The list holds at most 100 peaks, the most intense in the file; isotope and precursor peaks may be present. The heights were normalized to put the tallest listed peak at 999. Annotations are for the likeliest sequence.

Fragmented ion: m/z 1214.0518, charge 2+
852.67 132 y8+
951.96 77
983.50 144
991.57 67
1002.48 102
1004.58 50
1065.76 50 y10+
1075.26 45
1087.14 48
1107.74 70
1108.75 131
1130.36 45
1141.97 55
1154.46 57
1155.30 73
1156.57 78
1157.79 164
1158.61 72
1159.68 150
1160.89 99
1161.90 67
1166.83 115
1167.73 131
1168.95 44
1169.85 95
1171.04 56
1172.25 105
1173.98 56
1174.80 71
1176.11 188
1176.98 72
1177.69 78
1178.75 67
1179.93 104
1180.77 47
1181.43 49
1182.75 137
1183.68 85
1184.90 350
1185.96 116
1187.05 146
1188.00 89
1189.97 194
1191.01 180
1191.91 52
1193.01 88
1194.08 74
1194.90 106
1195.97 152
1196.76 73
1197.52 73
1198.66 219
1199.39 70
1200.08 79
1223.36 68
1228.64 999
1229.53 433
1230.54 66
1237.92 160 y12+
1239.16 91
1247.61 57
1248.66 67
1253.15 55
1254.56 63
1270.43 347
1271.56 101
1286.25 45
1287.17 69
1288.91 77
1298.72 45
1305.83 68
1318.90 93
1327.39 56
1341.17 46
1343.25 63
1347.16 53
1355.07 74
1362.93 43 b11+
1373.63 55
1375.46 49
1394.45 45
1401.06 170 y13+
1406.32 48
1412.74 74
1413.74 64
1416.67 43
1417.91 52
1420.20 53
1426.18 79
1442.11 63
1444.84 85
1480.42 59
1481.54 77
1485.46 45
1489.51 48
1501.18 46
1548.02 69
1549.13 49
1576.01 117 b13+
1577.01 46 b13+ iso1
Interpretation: AFDLSW[Dioxidation]QFYGDNVGETVSFGR (confidence 30%)

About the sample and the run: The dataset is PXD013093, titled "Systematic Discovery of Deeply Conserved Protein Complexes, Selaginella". Sample species: Selaginella moellendorffii. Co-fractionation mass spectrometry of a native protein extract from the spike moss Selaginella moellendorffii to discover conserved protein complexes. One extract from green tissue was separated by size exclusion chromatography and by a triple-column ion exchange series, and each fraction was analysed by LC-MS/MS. Digestion protease: trypsin. Instrument used: Orbitrap Fusion Lumos. Fragment tolerance: 0.5 m/z.